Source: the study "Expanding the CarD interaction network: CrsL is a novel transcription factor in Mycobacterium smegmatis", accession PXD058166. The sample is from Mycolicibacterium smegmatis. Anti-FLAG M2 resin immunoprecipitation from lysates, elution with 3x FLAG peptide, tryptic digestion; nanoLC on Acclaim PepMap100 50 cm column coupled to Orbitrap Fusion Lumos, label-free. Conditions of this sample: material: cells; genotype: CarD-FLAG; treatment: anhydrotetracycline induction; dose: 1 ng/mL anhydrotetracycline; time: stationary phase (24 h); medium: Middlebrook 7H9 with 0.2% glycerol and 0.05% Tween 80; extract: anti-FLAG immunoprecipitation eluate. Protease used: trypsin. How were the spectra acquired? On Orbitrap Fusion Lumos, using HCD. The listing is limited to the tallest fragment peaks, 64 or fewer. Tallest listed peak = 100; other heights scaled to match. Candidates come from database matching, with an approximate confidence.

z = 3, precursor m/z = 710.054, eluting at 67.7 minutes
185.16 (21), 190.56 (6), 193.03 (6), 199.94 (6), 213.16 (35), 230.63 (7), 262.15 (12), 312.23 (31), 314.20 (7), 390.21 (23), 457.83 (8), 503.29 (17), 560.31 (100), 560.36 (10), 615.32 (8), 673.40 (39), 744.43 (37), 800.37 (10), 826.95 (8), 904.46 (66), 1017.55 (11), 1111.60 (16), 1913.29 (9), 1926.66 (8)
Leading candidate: IVVLSGDQLDALC[+57.0215]ALGLQSR, 99%
Mods: carbamidomethylation on C13
Chemical formula: C91H158N26O30S
Calculated monoisotopic mass: 2127.1358 Da
Explained intensity: 82%
Cleavages seen: 10 of 19
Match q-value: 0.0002
Taxon: Mycolicibacterium smegmatis
Measured neutral mass: 2127.140 Da
Annotation: 185.16 [a2]; 213.16 [b2]; 262.15 [y2]; 312.23 [b3]; 390.21 [y3]; 503.29 [y4]; 560.31 [y5]; 673.40 [y6]; 744.43 [y7]; 904.46 [y8]; 1017.55 [y9]; 1111.60 [b11]